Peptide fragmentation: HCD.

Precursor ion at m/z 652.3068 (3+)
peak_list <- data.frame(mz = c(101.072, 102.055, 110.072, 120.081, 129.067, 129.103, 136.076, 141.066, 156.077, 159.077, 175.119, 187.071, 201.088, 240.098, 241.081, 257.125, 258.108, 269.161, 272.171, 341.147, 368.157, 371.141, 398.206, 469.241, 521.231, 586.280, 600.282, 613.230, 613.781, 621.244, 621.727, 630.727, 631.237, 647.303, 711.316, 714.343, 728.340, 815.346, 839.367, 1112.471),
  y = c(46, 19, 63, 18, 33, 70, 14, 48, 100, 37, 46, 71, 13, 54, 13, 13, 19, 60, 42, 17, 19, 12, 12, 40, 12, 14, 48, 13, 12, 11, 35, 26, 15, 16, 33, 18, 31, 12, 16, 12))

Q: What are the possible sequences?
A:
- ADAEKAQEQQQQMAELH, high, 99%

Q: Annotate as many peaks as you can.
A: y(1) +H 156.077, y(2) +L 269.161, y(3) +E 398.206, y(4) +A 469.241, y(5) +M 600.282, y(6) +Q 728.340, b(2) +AD 187.071, b(3) +A 258.108, b(6) +EKA 586.280, b(7) +Q 714.343, y(6)-NH3 711.316, y(7)-NH3 839.367, b(3)-H2O 240.098, a(2) 159.077, int. AE 201.088, int. QQ 257.125, imm(Q) 101.072, imm(E) 102.055, imm(H) 110.072

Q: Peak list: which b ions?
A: b2, b3, b6 and b7.

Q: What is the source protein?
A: Ribosome-binding protein 1 (RRBP1, Q9P2E9), residues 903 to 919.